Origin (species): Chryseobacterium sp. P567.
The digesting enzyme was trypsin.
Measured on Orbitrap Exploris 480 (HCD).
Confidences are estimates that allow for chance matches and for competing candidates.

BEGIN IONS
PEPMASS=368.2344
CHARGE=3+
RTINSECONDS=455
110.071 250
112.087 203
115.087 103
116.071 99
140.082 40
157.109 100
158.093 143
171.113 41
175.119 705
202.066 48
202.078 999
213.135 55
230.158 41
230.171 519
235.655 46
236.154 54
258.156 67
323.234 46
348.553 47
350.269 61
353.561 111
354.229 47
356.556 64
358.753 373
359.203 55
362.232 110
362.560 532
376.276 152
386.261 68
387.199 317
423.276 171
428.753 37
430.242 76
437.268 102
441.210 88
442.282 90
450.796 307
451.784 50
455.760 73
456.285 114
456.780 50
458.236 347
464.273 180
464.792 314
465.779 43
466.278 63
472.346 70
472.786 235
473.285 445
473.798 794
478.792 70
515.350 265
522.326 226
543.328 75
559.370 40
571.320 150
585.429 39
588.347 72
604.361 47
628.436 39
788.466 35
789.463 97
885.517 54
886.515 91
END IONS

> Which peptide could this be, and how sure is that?
RTEALK[+229.1629]R (secure, 99%)

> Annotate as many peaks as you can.
473.798: y6^2, 175.119: y1, 362.560: parent-NH3^3, 230.171: intact tag, 358.753: y4^2, 458.236: b4, 387.199: b3, 464.792: b6^2, 515.350: y2-NH3, 112.087: R-NH3 immonium, 423.276: y5^2, 571.320: b5, 158.093: y1-NH3, 362.232: parent-H2O^3, 157.109: y1-H2O, 441.210: b4-NH3, 430.242: a4, 543.328: a5, 258.156: b2, 359.203: a3, 323.234: y3^2, 628.436: y3-NH3

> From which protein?
DNA-directed RNA polymerase subunit beta' (rpoC, A0A1Z3W9B4, Chryseobacterium indologenes), residues 224 to 230 (other genes whose proteins hold it: 1).

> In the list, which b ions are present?
b2, b3, b4, b5 and b6.

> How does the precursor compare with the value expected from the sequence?
Calculation gives m/z 368.2347, hence an error of -0.7 ppm.

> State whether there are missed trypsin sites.
Yes, 2; the enzyme did not cut after R1 and K6.